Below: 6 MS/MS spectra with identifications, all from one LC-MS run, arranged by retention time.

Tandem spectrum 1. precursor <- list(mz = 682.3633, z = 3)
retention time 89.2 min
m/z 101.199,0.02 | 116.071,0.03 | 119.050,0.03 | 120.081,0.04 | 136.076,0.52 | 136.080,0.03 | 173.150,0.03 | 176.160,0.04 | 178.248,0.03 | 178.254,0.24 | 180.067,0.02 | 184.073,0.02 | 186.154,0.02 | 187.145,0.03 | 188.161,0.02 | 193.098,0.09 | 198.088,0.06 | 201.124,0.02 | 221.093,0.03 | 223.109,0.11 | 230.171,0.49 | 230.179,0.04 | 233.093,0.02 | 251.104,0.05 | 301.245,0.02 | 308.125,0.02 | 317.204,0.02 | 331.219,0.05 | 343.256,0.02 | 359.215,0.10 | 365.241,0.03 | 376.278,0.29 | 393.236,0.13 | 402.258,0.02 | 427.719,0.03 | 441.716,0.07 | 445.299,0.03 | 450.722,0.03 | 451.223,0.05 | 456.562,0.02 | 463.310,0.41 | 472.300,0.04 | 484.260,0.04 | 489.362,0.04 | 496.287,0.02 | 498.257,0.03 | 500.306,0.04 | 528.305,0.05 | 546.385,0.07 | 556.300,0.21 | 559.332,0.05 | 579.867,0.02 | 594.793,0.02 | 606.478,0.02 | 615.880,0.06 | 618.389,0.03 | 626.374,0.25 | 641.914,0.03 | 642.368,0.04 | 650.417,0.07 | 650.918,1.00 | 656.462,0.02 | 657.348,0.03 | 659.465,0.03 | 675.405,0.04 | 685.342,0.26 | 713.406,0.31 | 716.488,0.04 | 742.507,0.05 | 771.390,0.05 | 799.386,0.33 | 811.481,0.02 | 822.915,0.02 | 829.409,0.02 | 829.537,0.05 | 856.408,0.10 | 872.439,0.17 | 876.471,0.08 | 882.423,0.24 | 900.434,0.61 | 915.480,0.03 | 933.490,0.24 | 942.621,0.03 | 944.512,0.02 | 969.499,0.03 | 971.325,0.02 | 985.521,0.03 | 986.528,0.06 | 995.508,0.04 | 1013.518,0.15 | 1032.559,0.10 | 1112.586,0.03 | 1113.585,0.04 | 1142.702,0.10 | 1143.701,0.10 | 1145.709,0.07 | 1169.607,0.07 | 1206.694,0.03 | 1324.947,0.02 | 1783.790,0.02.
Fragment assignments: imm. Y = 136.076; int(GY-CO) = 193.098; int(GY) = 221.093; int(YS-CO) = 223.109; whole tag = 230.171; int(YS-H2O) = 233.093; int(YS) = 251.104; int(GYS) = 308.125; a(1) = 365.241; y(1) = 376.278; b(1) = 393.236; y(2)-H2O = 445.299; y(2) = 463.310; a(2) = 528.305; b(2) = 556.300; y(3) = 626.374; a(3) = 657.348; b(3) = 685.342; y(4) = 713.406; a(4) = 771.390; b(4) = 799.386; a(5) = 872.439; y(5) = 876.471; b(5)-H2O = 882.423; b(5) = 900.434; y(6)-H2O = 915.480; y(6) = 933.490; a(6) = 985.521; b(6)-H2O = 995.508; b(6) = 1013.518; y(7) = 1032.559; b(7) = 1112.586; b(7) iso1 = 1113.585; b(8) = 1169.607
Peptide call: [TMT6plex]-YYENTIVGYSYSK[TMT6plex]
Probability correct: 99%
Monoisotopic mass: 2044.0559 Da; Explained intensity: 60%; From protein: Aminotransferase (Dhaf_2311, B8FTA8); Protein's organism: Desulfitobacterium hafniense

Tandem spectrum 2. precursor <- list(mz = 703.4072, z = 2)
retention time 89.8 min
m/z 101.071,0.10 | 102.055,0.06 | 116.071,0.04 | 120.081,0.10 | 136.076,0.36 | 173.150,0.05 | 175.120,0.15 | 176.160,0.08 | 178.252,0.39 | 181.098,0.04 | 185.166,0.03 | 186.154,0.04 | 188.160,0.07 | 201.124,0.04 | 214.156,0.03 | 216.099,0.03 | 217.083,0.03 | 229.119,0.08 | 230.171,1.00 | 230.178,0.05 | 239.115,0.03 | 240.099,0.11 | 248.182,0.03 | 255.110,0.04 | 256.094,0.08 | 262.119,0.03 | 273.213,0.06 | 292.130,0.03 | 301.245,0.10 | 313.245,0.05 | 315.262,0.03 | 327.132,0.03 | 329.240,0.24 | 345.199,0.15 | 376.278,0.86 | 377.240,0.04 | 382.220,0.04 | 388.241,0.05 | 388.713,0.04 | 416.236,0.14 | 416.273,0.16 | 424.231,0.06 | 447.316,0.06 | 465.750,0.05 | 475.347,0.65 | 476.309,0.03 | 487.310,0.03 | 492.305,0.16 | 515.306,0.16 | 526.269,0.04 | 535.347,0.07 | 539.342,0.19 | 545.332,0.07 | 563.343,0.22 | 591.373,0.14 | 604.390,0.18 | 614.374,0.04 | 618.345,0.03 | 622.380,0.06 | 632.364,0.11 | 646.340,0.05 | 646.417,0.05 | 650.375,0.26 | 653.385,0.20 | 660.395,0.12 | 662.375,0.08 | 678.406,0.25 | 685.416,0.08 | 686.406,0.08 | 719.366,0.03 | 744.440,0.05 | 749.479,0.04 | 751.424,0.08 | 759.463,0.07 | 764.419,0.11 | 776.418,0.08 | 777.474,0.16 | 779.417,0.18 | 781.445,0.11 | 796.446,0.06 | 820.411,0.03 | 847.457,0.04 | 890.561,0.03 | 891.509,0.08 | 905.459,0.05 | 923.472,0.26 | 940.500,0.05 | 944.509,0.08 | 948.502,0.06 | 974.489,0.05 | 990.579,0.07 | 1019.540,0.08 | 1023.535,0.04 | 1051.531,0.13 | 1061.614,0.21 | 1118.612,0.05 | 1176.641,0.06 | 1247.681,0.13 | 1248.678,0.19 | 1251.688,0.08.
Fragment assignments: imm. F = 120.081; y(1) = 175.120; whole tag = 230.171; b(1) = 345.199; a(2) = 388.241; b(2) = 416.236; a(3) = 487.310; b(3) = 515.306; b(4) = 662.375; y(7) = 744.440; b(5) = 776.418; b(6) = 847.457; y(8) = 891.509; b(7) = 948.502; y(9) = 990.579; b(8) = 1019.540; y(10) = 1061.614; b(9) = 1118.612
Peptide call: [TMT6plex]-DAVFNATAVIR
Probability correct: 90%
Monoisotopic mass: 1404.7928 Da; Explained intensity: 23%; From protein: endopeptidase La (Dhaf_4930, B8G0I8); Protein's organism: Desulfitobacterium hafniense

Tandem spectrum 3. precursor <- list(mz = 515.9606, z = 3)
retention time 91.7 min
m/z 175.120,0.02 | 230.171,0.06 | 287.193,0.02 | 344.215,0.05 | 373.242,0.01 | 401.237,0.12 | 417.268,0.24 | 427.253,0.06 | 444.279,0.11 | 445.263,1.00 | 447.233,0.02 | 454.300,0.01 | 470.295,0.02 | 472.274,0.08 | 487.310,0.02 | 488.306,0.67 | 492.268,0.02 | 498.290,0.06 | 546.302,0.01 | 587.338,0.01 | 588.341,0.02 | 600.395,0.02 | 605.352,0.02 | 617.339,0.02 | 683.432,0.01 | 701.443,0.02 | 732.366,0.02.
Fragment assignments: y(1) = 175.120; whole tag = 230.171; b(2) = 492.268; y(5) = 546.302; b(3)-H2O = 587.338; b(3) = 605.352
Peptide call: [TMT6plex]-DFLPGQLSVGQR
Probability correct: 90%
Monoisotopic mass: 1544.8514 Da; Explained intensity: 5%; From protein: ABC transporter related (Dhaf_3473, B8FQ30); Protein's organism: Desulfitobacterium hafniense
Likely also present: [TMT6plex]-AVSLTIDGLSANR, 3+, precursor 515.97. Ions: y(4) = 447.233; b(3) = 487.310; b(4) = 600.395; y(6) = 617.339; b(5) = 701.443; y(7) = 732.366

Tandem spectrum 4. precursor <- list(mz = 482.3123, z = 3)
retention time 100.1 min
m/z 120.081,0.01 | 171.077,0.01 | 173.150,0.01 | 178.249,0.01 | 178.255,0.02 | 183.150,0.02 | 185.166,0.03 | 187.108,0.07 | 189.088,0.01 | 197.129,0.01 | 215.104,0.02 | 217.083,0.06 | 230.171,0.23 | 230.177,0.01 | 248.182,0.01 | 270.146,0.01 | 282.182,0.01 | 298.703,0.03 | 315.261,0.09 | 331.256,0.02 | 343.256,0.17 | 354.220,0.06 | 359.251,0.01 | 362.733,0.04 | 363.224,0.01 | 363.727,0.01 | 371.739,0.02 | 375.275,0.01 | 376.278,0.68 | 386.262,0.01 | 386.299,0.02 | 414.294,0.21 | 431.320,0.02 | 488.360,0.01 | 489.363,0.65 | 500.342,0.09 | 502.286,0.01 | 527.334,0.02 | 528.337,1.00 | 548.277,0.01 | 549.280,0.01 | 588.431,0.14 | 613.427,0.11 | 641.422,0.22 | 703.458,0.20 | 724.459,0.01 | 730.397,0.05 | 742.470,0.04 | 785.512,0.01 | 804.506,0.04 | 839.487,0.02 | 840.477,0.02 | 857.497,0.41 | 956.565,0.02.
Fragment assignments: int(DV-CO) = 187.108; int(TD-CO) = 189.088; int(DV) = 215.104; int(TD) = 217.083; whole tag = 230.171; a(1) = 315.261; b(1) = 343.256; y(1)-NH3 = 359.251; y(1) = 376.278; a(2) = 386.299; b(2) = 414.294; y(2) = 489.363; a(3) = 500.342; b(3) = 528.337; y(3) = 588.431; a(4) = 613.427; b(4) = 641.422; y(4) = 703.458; b(5)-H2O = 724.459; b(5) = 742.470; y(5) = 804.506; b(6)-H2O = 839.487; b(6)-NH3 = 840.477; b(6) = 857.497; b(7) = 956.565
Peptide call: [TMT6plex]-IANITDVIK[TMT6plex]
Probability correct: 99%
Monoisotopic mass: 1443.9067 Da; Explained intensity: 90%; From protein: Methyl-accepting chemotaxis sensory transducer (Dhaf_4393, B8FVJ6); Protein's organism: Desulfitobacterium hafniense

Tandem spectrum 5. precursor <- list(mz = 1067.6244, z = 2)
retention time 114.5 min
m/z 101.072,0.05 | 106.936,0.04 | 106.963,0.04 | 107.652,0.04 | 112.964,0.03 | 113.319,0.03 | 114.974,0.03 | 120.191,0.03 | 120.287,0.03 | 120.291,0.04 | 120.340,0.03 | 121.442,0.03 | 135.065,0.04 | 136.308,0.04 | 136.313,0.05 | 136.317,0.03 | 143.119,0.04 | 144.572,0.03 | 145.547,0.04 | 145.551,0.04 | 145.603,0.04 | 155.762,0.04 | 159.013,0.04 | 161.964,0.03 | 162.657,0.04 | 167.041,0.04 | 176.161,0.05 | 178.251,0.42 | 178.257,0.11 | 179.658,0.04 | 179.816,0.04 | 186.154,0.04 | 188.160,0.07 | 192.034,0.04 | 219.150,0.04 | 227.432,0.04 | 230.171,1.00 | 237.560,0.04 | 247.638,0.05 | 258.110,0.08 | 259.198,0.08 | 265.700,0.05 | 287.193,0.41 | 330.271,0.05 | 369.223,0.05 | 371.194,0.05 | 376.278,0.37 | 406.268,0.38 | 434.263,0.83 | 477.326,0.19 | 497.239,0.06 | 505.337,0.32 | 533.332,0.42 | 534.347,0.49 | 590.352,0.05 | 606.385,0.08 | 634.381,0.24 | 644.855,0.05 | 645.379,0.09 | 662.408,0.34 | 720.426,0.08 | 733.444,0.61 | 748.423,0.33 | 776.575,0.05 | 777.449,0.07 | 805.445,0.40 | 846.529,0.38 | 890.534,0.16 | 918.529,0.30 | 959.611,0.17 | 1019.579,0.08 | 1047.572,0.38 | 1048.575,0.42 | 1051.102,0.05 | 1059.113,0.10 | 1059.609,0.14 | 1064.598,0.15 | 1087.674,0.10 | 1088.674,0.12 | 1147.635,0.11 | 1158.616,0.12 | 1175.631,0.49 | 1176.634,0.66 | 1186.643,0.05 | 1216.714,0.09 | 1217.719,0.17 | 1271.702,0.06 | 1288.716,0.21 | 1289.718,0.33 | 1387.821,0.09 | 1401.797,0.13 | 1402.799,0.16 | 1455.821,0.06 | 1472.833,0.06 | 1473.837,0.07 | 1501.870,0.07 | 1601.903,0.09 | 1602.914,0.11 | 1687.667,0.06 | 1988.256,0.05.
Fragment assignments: imm. Q = 101.072; whole tag = 230.171; int(EQ) = 258.110; a(1) = 259.198; b(1) = 287.193; int(LEQ) = 371.194; y(1) = 376.278; a(2) = 406.268; b(2) = 434.263; y(2) = 477.326; a(3) = 505.337; b(3) = 533.332; y(3) = 534.347; a(4) = 606.385; b(4) = 634.381; y(4)-NH3 = 645.379; y(4) = 662.408; a(5) = 720.426; y(5) = 733.444; b(5) = 748.423; a(6) = 777.449; b(6) = 805.445; y(6) = 846.529; a(7) = 890.534; b(7) = 918.529; y(7) = 959.611; a(8) = 1019.579; b(8) = 1047.572; b(8) iso1 = 1048.575; p-NH3++ = 1059.113; p-NH3++ iso1 = 1059.609; y(8) = 1087.674; y(8) iso1 = 1088.674; a(9) = 1147.635; b(9) = 1175.631; b(9) iso1 = 1176.634; y(9) = 1216.714; b(10) = 1288.716; b(10) iso1 = 1289.718; b(11) = 1401.797; b(11) iso1 = 1402.799; b(12)-NH3 = 1455.821; b(12) = 1472.833; b(12) iso1 = 1473.837; y(13) = 1601.903; y(13) iso1 = 1602.914
Peptide call: [TMT6plex]-GFVTNGLEQIIAQGTK[TMT6plex]
Probability correct: 99%
Monoisotopic mass: 2133.2199 Da; Explained intensity: 79%; From protein: Oxidoreductase FAD/NAD(P)-binding domain protein (Dhaf_3502, B8FQ59); Protein's organism: Desulfitobacterium hafniense

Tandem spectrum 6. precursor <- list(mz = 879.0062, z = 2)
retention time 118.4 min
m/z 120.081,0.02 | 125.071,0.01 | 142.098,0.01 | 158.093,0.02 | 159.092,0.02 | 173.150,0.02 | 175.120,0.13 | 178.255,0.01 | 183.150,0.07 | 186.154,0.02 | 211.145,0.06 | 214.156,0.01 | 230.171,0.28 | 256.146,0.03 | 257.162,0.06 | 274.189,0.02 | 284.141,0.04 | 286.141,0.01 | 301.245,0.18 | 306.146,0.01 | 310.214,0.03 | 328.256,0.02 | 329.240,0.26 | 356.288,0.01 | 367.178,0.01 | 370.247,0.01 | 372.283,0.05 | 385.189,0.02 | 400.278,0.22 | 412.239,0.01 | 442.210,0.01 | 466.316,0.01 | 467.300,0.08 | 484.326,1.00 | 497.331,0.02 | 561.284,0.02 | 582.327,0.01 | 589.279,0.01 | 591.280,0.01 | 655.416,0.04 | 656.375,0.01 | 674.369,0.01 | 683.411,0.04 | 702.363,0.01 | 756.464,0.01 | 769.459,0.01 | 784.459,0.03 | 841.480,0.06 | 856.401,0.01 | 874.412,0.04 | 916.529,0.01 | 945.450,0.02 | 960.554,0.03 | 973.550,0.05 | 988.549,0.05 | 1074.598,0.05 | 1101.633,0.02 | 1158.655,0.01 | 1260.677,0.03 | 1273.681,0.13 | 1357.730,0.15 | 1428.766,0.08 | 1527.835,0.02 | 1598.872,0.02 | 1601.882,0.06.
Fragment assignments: imm. F = 120.081; y(1)-NH3 = 158.093; imm. W = 159.092; y(1) = 175.120; int(PI-CO) = 183.150; int(PI) = 211.145; whole tag = 230.171; int(PW-CO) = 256.146; y(2)-NH3 = 257.162; y(2) = 274.189; int(PW) = 284.141; int(LGD) = 286.141; a(1) = 301.245; int(TGF) = 306.146; int(PIV) = 310.214; b(1) = 329.240; int(PWT-H2O) = 367.178; y(3)-NH3 = 370.247; a(2) = 372.283; int(PWT) = 385.189; b(2) = 400.278; int(PWTG) = 442.210; y(4)-H2O = 466.316; y(4)-NH3 = 467.300; y(4) = 484.326; b(3) = 497.331; y(5)-NH3 = 582.327; int(PWTGF) = 589.279; a(4) = 655.416; y(6) = 656.375; b(4) = 683.411; int(PWTGFL) = 702.363; a(5) = 756.464; y(7) = 769.459; b(5) = 784.459; b(6) = 841.480; y(8) = 916.529; a(7) = 960.554; y(9) = 973.550; b(7) = 988.549; y(10) = 1074.598; b(8) = 1101.633; b(9) = 1158.655; y(11) = 1260.677; b(10) = 1273.681; y(12) = 1357.730; y(13) = 1428.766
Peptide call: [TMT6plex]-VAPWTGFLGDPIVR
Probability correct: 99%
Monoisotopic mass: 1755.9875 Da; Explained intensity: 91%; From protein: CO-methylating acetyl-CoA synthase (Dhaf_2797, B8FXA2); Protein's organism: Desulfitobacterium hafniense

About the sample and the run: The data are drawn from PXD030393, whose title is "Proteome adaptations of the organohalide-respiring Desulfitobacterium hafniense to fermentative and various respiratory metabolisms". Species of origin: Desulfitobacterium hafniense DCB-2. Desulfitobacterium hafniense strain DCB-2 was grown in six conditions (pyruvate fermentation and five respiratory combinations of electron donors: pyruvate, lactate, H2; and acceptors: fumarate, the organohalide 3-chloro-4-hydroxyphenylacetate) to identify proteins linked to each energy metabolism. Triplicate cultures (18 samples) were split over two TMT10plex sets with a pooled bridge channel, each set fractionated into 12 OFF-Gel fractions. For digestion, trypsin was used. Instrument: Orbitrap Fusion Lumos; fragmentation: HCD.